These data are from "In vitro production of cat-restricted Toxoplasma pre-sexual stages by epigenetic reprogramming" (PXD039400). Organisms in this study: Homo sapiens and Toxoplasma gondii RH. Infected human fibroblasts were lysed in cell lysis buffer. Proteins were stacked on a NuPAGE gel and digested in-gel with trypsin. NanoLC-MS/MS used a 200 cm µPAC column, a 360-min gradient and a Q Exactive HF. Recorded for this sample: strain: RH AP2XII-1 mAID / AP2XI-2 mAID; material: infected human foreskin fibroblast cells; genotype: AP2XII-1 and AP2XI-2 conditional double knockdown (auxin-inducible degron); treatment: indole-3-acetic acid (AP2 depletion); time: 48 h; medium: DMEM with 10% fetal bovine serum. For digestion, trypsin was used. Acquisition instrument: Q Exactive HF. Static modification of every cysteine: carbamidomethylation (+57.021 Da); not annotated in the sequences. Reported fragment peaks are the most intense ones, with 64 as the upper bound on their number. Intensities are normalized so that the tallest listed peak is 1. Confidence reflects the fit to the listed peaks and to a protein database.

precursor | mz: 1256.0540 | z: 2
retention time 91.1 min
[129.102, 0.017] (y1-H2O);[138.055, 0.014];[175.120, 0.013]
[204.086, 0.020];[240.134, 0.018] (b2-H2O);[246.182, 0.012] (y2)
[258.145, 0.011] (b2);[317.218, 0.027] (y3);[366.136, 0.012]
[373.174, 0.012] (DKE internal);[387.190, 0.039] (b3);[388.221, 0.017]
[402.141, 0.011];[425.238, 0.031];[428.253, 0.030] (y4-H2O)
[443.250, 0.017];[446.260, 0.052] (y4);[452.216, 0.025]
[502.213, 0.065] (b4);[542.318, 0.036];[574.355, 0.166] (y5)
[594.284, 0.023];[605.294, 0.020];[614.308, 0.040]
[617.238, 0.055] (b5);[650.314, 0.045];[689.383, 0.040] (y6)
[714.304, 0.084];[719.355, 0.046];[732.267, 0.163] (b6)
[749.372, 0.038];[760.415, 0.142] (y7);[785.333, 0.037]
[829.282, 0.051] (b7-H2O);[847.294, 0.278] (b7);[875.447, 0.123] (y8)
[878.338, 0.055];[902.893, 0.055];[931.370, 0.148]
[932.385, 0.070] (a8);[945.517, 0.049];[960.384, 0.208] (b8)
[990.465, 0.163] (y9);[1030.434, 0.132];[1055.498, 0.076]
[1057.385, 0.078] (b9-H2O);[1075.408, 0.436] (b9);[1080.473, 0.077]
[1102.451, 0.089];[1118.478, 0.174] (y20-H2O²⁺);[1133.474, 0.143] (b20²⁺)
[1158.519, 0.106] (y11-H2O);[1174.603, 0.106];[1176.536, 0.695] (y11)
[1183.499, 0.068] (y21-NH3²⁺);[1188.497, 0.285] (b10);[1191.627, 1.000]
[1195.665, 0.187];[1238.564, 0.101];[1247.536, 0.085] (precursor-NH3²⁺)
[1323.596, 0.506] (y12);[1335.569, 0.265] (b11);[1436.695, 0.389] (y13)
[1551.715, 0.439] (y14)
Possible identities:
#1 KEEDDDDIDLFGEDDADKEAVK, probability 99%
PTMs: none
Calculated monoisotopic mass: 2510.0820 Da
Explained intensity: 68%
Cleavages seen: 18 of 21
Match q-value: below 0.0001
Precursor neutral mass: 2510.093 Da